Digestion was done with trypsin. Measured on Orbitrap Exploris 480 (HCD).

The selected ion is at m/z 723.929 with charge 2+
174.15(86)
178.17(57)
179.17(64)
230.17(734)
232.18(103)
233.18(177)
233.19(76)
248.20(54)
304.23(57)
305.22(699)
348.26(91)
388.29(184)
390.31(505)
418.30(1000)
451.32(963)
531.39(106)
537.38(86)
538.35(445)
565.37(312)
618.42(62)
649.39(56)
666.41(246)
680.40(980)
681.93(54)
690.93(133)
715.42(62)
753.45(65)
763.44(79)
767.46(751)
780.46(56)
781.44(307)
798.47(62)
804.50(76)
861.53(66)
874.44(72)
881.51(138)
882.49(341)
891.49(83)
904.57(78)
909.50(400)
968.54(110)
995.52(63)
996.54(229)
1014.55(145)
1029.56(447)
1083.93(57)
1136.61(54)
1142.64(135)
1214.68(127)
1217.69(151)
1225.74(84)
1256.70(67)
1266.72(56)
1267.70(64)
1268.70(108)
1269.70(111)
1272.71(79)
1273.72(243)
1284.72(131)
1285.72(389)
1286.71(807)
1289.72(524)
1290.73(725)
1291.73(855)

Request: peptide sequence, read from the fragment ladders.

Precursor m/z 723.929 at 2+ works out to 1445.843 Da neutral mass.

y ladder as read from the C-terminus, with water plus a proton (19.018) as the base:
y1 451.32: +432.30 = K(+304.21)
y2 538.35: +87.03 = S
y3 666.41: +128.06 = Q
y4 767.46: +101.05 = T
y5 882.49: +115.03 = D
y6 1029.56: +147.07 = F
Difference between MH+ and the last y ion: 417.29 = L/I with the terminal +304.21

b series, N-terminal end first, starting from the mass of a proton (1.007):
b1 418.30: +417.29 = L/I with the terminal +304.21
b2 565.37: +147.07 = F
b3 680.40: +115.03 = D
b4 781.44: +101.04 = T
b5 909.50: +128.06 = Q
b6 996.54: +87.04 = S
Delta mass, final b ion to full peptide (MH+ minus water): 432.30 = K(+304.21)

Assigned peptide [TMTpro]-LFDTQSK[TMTpro], theoretical mass 1445.838 Da. The ladders do not distinguish L from I.

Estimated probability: 99%
Peak labels:
  305.22 whole tag
  390.31 a1
  418.30 b1
  451.32 y1
  537.38 a2
  538.35 y2
  565.37 b2
  649.39 y3-NH3
  666.41 y3
  680.40 b3
  715.42 prec-NH3++
  753.45 a4
  763.44 b4-H2O
  767.46 y4
  781.44 b4
  881.51 a5
  882.49 y5
  891.49 b5-H2O
  909.50 b5
  968.54 a6
  996.54 b6
  1029.56 y6